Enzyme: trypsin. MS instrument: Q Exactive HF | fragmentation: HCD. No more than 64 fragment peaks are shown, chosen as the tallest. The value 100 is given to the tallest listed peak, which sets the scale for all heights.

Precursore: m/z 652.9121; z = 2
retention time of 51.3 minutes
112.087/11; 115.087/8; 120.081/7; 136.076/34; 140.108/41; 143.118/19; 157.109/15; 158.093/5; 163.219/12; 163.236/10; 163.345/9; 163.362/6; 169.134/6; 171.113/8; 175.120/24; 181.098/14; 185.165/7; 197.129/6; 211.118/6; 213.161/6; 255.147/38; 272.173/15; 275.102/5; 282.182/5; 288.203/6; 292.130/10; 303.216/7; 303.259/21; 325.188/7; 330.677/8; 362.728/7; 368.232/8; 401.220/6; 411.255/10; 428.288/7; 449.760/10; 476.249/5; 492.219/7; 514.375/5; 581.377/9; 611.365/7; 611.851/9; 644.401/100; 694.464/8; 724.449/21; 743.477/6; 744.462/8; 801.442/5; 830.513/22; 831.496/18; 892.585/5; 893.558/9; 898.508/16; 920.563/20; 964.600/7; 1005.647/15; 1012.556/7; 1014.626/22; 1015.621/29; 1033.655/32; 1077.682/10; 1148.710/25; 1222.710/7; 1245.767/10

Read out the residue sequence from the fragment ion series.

The precursor at m/z 652.9121 with charge 2+ has a neutral mass of 1303.810 Da.

The y series is read from the C-terminus and starts from water plus a proton (19.018):
y1 175.120: +156.102 = R
y2 272.173: +97.053 = P
y ion 581.377: +309.204 = an unresolved gap
y ion 694.464: +113.087 = L/I
y ion 893.558: +199.094 = tentatively A + Q, order unknown
y ion 964.600: +71.042 = A
y ion 1077.682: +113.082 = L/I
y ion 1148.710: +71.028 = A
Subtract the last y ion from the whole peptide (MH+): 156.11 = R

Series: b; read from: N-terminus; start: a proton (1.007):
b ion 611.365: +610.358 = an unresolved gap
b ion 724.449: +113.084 = L/I
b ion 920.563: +196.114 = tentatively P + V, order unknown
b ion 1033.655: +113.092 = L/I
From the last b ion to the whole peptide (MH+ - H2O): 253.15 = tentatively P + R, order unknown

Reading, N- to C-terminus: RALA[199.094 Da]L[196.114 Da]LPR (unresolved stretches are given as masses). Read L as L or I.

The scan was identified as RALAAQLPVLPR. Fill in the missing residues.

199.094: AQ, 199.096 by calculation
196.114: PV, 196.121 by calculation
The peptide's calculated mass is 1303.809 Da.

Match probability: 0.99
Fragment assignments:
p-NH3++: 644.401
y2-NH3+: 255.147
b10+: 1033.655
y11+: 1148.710
y1+: 175.120
b7+: 724.449
b9+: 920.563
y1-H2O+: 157.109
y2+: 272.173
imm R-NH3: 112.087
b8++: 411.255
y10+: 1077.682
y8+: 893.558
y5+: 581.377
y3-NH3+: 368.232
y6+: 694.464
b7++: 362.728
int. VL-CO: 185.165
y9+: 964.600
b6+: 611.365
int. PV-CO: 169.134
int. PV: 197.129
int. VL: 213.161
b2-NH3+: 211.118
y1-NH3+: 158.093